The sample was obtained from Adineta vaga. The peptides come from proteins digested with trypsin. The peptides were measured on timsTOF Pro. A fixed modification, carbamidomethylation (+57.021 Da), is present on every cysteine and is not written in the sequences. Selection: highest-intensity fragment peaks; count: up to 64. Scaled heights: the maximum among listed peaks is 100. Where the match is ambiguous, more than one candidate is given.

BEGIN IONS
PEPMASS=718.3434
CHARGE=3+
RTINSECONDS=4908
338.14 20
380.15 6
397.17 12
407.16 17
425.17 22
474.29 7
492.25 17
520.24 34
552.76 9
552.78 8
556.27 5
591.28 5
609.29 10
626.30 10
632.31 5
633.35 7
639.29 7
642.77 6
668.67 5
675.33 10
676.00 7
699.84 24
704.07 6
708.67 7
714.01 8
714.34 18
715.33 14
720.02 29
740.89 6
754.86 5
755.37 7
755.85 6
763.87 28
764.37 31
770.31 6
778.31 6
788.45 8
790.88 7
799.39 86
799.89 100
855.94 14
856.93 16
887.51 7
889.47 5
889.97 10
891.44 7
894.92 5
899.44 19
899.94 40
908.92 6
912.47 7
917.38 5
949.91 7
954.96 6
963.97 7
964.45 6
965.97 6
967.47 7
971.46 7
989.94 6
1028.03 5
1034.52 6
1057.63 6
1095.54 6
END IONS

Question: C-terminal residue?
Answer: The residue is lysine (K).

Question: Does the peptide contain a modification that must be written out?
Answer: No modifications to list.

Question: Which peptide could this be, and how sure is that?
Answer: EPETVAQFFHSYQDVLDK [0.99]

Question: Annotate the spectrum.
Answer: 338.14 = b3-H2O | 474.29 = y4 | 552.76 = y9++ | 556.27 = b5 | 609.29 = b6-H2O | 626.30 = y10++ | 675.33 = y17+++ | 699.84 = y11++ | 754.86 = y12-H2O++ | 755.37 = y12-H2O++ isotope | 763.87 = y12++ | 764.37 = y12++ isotope | 790.88 = y13-NH3++ | 799.39 = y13++ | 799.89 = y13++ isotope | 899.44 = y15++ | 899.94 = y15++ isotope | 954.96 = y16-H2O++ | 963.97 = y16++ | 967.47 = y8